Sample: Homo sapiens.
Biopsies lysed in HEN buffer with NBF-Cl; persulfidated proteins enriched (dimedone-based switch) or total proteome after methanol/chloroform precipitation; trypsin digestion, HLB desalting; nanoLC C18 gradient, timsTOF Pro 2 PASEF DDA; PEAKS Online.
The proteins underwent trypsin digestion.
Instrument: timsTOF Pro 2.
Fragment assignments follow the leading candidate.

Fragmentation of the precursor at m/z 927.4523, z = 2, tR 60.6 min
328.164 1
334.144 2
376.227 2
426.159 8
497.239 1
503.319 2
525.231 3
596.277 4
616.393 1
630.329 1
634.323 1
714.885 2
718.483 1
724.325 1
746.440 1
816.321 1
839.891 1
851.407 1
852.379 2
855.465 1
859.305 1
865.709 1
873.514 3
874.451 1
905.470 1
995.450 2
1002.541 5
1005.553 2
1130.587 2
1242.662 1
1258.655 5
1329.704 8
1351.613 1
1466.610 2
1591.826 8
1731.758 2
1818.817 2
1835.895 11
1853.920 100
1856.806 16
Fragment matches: 426.159 b3, 497.239 a4, 503.319 y4, 525.231 b4, 596.277 b5, 616.393 y5, 714.885 y12(2+), 724.325 b6, 852.379 b7, 873.514 y7, 1002.541 y8, 1130.587 y9, 1258.655 y10, 1329.704 y11, 1351.613 b11, 1466.610 b12, 1591.826 y13, 1853.920 precursor
Peptide call: FDYVAQQEQELDIKK - 90%
Mods: none
Elemental formula: C83H128N20O28
Calculated monoisotopic mass: 1852.9207 Da
Precursor error: -16.5 ppm
Protein: SH2/SH3 adapter protein NCK1 (NCK1, P16333)
Protein positions: 11-25
Species: Homo sapiens
Neutral mass: 1852.890 Da
Order taken from the database: F1-D2, Q9-E10, I13-K15